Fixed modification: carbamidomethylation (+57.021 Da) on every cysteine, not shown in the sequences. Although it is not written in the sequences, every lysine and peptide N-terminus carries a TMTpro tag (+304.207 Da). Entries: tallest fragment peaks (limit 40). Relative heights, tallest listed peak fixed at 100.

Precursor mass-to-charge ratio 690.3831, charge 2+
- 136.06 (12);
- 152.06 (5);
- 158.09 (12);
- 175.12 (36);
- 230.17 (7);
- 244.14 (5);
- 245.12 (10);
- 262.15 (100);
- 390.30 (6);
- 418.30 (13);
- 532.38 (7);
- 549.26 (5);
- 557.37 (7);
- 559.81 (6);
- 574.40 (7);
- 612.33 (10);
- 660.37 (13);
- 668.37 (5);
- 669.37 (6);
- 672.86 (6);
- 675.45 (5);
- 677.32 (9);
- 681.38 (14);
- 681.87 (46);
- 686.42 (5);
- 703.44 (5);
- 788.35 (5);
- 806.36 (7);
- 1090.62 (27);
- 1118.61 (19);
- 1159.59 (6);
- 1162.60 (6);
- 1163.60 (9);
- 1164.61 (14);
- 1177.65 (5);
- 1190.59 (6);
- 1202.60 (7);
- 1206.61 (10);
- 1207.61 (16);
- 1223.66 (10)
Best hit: LREQGTESR, 99%
Modified residues: only the fixed ones; Molecular formula: C50[13C]7H99N17[15N]2O20; Theoretical neutral mass: 1378.7489 Da; Mass error: +2.0 ppm; Explained intensity: 69%; Bonds covered: 6 of 8; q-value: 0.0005; Protein: Lamina-associated polypeptide 2, isoforms alpha/zeta (Tmpo, Q61033); Species: Mus musculus
Peaks accounted for: 262.15 -> y2 | 681.87 -> prec-NH3^2+ | 175.12 -> y1 | 1090.62 -> a7 | 1118.61 -> b7 | 681.38 -> prec-H2O^2+ | 418.30 -> b1 | 158.09 -> y1-NH3 | 245.12 -> y2-NH3 | 677.32 -> y6 | 806.36 -> y7 | 574.40 -> b2 | 557.37 -> b2-NH3 | 559.81 -> b7^2+ | 390.30 -> a1 | 686.42 -> b3-NH3 | 675.45 -> a3 | 549.26 -> y5 | 244.14 -> y2-H2O | 788.35 -> y7-H2O | 703.44 -> b3

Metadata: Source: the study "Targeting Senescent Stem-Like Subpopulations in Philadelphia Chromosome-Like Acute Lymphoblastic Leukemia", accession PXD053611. Derived from Mus musculus. Sample conditions: run type: fraction series; material: leukemia cells from xenograft; health: CRLF2-rearranged Ph-like B-cell acute lymphoblastic leukemia; treatment: ruxolitinib in vivo; extract: TiO2 phosphopeptide enrichment; mixed channels: ruxolitinib 0, 3, 7, 28, 56 days in two xenograft models; fraction: 4. The digesting enzyme was trypsin. Precursors were fragmented using HCD; instrument: Q Exactive HF.